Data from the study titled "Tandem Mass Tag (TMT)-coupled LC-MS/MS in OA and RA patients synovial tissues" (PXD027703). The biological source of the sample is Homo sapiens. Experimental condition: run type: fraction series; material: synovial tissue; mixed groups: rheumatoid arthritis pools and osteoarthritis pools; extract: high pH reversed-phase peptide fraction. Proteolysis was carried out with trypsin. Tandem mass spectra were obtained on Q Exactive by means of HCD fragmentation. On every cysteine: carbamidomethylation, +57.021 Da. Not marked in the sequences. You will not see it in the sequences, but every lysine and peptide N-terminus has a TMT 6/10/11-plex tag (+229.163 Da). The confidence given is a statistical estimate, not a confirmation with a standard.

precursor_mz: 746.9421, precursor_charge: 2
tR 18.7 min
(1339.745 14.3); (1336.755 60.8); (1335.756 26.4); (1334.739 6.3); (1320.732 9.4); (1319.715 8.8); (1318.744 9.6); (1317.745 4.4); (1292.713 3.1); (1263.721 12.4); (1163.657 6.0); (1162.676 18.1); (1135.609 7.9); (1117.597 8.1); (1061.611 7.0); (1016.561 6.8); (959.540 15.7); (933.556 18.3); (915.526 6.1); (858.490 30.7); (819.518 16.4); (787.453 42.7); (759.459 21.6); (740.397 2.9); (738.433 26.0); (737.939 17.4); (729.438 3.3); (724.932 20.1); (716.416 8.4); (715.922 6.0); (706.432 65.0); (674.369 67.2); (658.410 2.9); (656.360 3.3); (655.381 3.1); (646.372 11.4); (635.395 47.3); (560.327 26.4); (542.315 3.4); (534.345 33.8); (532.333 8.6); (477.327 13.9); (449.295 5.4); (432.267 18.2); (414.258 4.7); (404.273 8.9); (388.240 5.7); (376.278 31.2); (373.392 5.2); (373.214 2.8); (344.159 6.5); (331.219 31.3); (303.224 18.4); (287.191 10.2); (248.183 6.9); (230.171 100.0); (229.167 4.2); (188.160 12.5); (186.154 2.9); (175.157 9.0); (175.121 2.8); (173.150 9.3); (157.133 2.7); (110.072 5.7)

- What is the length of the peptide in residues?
  Peptide length = 10 residues.

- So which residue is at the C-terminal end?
  K, lysine.

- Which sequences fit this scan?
  TTQNIATGTK, high

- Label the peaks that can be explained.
  376.28 = y1; 477.33 = y2; 534.35 = y3; 635.40 = y4; 706.43 = y5; 819.52 = y6; 933.56 = y7; 1061.61 = y8; 1162.68 = y9; 331.22 = b1; 432.27 = b2; 560.33 = b3; 674.37 = b4; 787.45 = b5; 858.49 = b6; 959.54 = b7; 1016.56 = b8; 1117.60 = b9; 414.26 = b2-18; 542.32 = b3-18; 656.36 = b4-18; 303.22 = a1; 404.27 = a2; 532.33 = a3; 646.37 = a4; 759.46 = a5; 737.94 = parent-18^2; 738.43 = parent-17^2; 344.16 = internal TQN; 230.17 = cleaved tag